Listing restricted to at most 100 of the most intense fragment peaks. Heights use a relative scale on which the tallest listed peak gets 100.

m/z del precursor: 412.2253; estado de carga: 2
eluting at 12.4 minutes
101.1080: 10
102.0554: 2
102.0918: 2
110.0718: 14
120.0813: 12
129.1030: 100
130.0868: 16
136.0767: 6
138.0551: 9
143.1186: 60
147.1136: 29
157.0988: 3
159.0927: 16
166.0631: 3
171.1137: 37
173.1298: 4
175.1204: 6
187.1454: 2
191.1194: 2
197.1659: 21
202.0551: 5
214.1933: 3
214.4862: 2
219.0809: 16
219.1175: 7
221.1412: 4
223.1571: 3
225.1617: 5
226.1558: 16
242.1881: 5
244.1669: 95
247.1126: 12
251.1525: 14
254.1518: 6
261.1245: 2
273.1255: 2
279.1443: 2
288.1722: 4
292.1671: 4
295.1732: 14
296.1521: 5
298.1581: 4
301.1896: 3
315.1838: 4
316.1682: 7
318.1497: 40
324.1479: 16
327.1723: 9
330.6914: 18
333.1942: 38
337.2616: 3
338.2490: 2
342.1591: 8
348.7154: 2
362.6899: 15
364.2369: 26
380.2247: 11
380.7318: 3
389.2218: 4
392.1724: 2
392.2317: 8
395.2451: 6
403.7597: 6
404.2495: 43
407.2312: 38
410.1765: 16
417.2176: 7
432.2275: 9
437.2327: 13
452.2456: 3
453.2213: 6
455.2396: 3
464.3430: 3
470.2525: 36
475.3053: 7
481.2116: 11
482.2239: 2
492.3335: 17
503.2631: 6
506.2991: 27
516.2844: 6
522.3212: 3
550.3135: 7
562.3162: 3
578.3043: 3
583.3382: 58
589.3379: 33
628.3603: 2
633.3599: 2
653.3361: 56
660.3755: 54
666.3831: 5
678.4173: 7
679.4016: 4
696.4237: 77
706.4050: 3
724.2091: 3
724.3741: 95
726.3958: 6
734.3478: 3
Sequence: VAM[Oxidation]VYPK
Conf.: 99%
Mods: oxidation on M3
Chemical formula: C38H62N8O10S
Error: +6.2 ppm
Share of listed intensity explained: 56%
From protein: Disulfide reductase (C3Y92_00565, A0A4P6HJ47)
Annotation: 101.11 is imm K, 129.10 is y1-H2O, 130.09 is y1-NH3, 136.08 is imm Y, 143.12 is a2, 147.11 is y1, 171.11 is b2, 226.16 is y2-H2O, 244.17 is y2, 254.15 is b3-CH4SO, 295.17 is y5-CH4SO^2, 318.15 is b3, 327.17 is y5^2, 330.69 is y6-CH4SO^2, 362.69 is y6^2, 380.22 is p-CH4SO^2, 389.22 is y3-H2O, 407.23 is y3, 410.18 is int(M[Oxidation]VY), 417.22 is b4, 481.21 is int(AM[Oxidation]VY), 506.30 is y4, 516.28 is b5-CH4SO, 589.34 is y5-CH4SO, 653.34 is y5, 660.38 is y6-CH4SO, 724.37 is y6

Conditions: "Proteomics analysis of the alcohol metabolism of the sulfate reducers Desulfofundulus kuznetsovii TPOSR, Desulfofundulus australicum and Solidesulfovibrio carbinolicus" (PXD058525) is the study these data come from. Sample conditions: material: cells; genotype: wild type; treatment: electron donor: methanol; dose: 20 mM; medium: sulfate basal medium with cobalt and vitamin B12; time: mid-exponential phase. Digestion protease: trypsin. These are HCD spectra acquired on Orbitrap Exploris 480.